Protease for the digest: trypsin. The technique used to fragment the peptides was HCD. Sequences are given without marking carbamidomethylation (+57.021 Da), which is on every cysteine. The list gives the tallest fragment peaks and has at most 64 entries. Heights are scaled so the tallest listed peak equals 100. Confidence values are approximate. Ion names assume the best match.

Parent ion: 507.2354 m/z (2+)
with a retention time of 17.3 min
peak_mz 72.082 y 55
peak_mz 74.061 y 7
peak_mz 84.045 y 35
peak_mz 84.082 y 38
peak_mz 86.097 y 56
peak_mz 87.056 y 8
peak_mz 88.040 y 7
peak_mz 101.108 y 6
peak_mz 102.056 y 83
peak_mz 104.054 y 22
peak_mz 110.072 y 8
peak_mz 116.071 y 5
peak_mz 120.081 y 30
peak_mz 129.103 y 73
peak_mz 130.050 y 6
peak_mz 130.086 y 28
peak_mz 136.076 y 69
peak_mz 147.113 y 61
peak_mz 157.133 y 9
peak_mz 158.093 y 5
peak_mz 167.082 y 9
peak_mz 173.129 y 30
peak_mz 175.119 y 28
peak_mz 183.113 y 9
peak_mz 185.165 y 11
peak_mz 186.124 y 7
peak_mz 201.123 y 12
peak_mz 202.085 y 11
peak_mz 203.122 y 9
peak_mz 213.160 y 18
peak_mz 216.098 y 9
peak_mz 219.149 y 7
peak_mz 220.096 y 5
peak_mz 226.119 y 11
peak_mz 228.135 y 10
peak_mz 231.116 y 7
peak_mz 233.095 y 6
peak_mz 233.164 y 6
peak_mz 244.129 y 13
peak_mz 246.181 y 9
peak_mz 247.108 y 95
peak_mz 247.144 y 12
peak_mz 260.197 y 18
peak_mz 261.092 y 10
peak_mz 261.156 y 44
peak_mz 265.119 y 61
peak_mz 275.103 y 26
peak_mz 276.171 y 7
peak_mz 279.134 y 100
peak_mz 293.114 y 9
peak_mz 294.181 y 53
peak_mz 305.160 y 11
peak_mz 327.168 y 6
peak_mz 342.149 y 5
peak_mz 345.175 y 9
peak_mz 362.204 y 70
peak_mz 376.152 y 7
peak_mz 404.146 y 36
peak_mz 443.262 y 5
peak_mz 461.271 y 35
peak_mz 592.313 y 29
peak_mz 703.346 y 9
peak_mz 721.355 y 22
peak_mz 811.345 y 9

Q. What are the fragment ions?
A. a1 (102.056) | y1-H2O (129.103) | y3 (362.204) | imm Y (136.076) | y1 (147.113) | a2 (265.119) | imm V (72.082) | y2 (261.156) | imm K-NH3 (84.082) | b3-H2O (404.146) | imm E-H2O (84.045) | y4 (461.271) | int(VT-CO) (173.129) | y5 (592.313) | y1-NH3 (130.086) | b2-H2O (275.103) | y6 (721.355) | imm M (104.054) | y2-NH3 (244.129) | int(VT) (201.123) | int(EM) (261.092) | int(VT-H2O) (183.113) | y3-NH3 (345.175) | int(TN) (216.098) | y6-H2O (703.346) | b2 (293.114) | int(MV-CO) (203.122) | imm N (87.056) | imm T (74.061) | int(MV) (231.116) | int(EM-CO) (233.095) | imm K (101.108) | y4-H2O (443.262)

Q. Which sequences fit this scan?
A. EYEMVTNK
Assignment confidence: 99%

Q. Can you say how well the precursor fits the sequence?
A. Calculated m/z: 507.2341; error: +2.7 ppm.

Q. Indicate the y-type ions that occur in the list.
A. y1, y2, y3, y4, y5 and y6.